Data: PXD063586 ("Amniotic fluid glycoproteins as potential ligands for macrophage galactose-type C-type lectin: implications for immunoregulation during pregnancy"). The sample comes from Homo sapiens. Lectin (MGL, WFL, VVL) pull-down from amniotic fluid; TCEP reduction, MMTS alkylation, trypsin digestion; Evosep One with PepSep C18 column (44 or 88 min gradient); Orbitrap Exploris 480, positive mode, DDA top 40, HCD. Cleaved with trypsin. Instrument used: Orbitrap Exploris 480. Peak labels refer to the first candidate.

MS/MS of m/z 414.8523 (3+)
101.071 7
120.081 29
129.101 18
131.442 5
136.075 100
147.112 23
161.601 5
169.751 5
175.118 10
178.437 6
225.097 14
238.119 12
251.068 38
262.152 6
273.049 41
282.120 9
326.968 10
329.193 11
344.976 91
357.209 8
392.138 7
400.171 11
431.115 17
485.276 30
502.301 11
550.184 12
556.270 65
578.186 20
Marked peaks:
* 147.112 = y1 +K
* 502.301 = y4 +QQV
* 225.097 = b2 +SH
* 282.120 = b3 +G
* 431.115 = b4 +C[+45.9877]
* 578.186 = b5 +F
* 129.101 = y1-H2O
* 357.209 = y3-NH3
* 485.276 = y4-NH3
* 101.071 = immonium Q
* 120.081 = immonium F
* 136.075 = immonium Y
Shortlist:
  SHGC[+45.9877]FYQQVK (confidence 99%)
Modifications: methylthio (MMTS) blocking on C4
Formula: C54H79N15O15S2
Monoisotopic mass: 1241.5321 Da
Mass error: +2.3 ppm
Species: Homo sapiens
Neutral mass: 1241.535 Da